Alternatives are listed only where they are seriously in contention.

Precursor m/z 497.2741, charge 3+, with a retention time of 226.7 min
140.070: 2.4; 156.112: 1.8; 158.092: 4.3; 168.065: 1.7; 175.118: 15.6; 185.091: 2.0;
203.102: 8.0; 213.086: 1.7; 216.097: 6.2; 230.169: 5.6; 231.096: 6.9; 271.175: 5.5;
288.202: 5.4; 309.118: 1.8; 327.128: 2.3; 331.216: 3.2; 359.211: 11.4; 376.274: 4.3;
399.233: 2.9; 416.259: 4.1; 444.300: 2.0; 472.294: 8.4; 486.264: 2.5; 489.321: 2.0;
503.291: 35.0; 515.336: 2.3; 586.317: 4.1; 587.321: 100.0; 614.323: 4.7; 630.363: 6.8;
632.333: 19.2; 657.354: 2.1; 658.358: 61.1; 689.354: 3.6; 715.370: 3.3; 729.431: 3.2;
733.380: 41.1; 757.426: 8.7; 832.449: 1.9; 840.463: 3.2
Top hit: [TMT6plex]-ELDAVTESQLR, very strong, 99%
Mods: a TMT 6/10/11-plex tag on the N-terminus
Calculated monoisotopic mass: 1488.7987 Da
Bond coverage: 10 of 10
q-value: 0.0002
Precursor neutral mass: 1488.800 Da
Residues whose order the peaks leave open: none
Ion assignments:
140.070: 2.4 = none; 156.112: 1.8 = none; 158.092: 4.3 = y1-NH3; 168.065: 1.7 = none; 175.118: 15.6 = y1; 185.091: 2.0 = none;
203.102: 8.0 = int. TE-CO; 213.086: 1.7 = int. TE-H2O; 216.097: 6.2 = int. SQ; 230.169: 5.6 = intact tag; 231.096: 6.9 = int. TE; 271.175: 5.5 = y2-NH3;
288.202: 5.4 = y2; 309.118: 1.8 = none; 327.128: 2.3 = none; 331.216: 3.2 = a1; 359.211: 11.4 = b1; 376.274: 4.3 = none;
399.233: 2.9 = y3-NH3; 416.259: 4.1 = y3; 444.300: 2.0 = a2; 472.294: 8.4 = b2; 486.264: 2.5 = y4-NH3; 489.321: 2.0 = none;
503.291: 35.0 = y4; 515.336: 2.3 = none; 586.317: 4.1 = none; 587.321: 100.0 = b3; 614.323: 4.7 = y5-H2O; 630.363: 6.8 = a4;
632.333: 19.2 = y5; 657.354: 2.1 = none; 658.358: 61.1 = b4; 689.354: 3.6 = none; 715.370: 3.3 = y6-H2O; 729.431: 3.2 = a5;
733.380: 41.1 = y6; 757.426: 8.7 = b5; 832.449: 1.9 = y7; 840.463: 3.2 = b6-H2O

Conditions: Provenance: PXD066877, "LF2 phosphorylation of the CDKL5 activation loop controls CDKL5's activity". Sample source (organism): Chlamydomonas reinhardtii. Cleavage enzyme: trypsin. Peptides were fragmented with HCD.